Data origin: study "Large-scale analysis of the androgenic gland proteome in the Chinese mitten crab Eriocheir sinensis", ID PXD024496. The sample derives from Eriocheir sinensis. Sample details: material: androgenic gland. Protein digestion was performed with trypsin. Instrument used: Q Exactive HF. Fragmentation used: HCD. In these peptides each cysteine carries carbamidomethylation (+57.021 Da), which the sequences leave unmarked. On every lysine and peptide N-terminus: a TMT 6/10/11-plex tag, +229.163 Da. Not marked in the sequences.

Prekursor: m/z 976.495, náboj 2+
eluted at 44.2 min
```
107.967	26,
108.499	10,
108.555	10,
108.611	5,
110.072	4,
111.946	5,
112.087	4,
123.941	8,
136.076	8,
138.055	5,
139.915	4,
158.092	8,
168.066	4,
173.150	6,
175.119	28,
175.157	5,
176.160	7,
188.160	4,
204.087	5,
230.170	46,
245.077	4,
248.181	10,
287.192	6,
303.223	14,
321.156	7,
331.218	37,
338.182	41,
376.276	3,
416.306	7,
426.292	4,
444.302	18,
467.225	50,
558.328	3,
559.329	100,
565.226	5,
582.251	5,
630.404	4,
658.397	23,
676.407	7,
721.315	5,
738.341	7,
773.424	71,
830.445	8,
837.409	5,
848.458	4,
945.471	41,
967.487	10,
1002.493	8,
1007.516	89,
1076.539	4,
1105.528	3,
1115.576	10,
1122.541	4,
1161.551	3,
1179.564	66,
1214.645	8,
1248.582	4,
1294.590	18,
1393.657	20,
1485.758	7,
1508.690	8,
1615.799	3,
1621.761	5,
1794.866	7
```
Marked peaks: immonium R-NH3 (112.087) | immonium Y (136.076) | y1-NH3 (158.092) | y1 (175.119) | tag ion (230.170) | internal DE (245.077) | a1 (303.223) | y2-NH3 (321.156) | b1 (331.218) | y2 (338.182) | a2 (416.306) | b2-H2O (426.292) | b2 (444.302) | y3 (467.225) | b3 (559.329) | y4-NH3 (565.226) | y4 (582.251) | a4 (630.404) | b4 (658.397) | y6-NH3 (721.315) | y6 (738.341) | b5 (773.424) | b6 (830.445) | y7 (837.409) | b7 (945.471) | precursor-H2O++ (967.487) | b8 (1002.493) | y9 (1007.516) | b9 (1115.576) | y10 (1122.541) | y11-H2O (1161.551) | y11 (1179.564) | b10 (1214.645) | y12 (1294.590) | y13 (1393.657) | b13 (1485.758) | y14 (1508.690) | y15 (1621.761)
Candidate: TIDVN[+0.9840]GDGLVGVDEYR, probability 99%
Calculated monoisotopic mass: 1950.9737 Da
Intensity explained: 83%
Bond coverage: 14 of 15
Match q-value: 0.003
Measured neutral mass: 1950.975 Da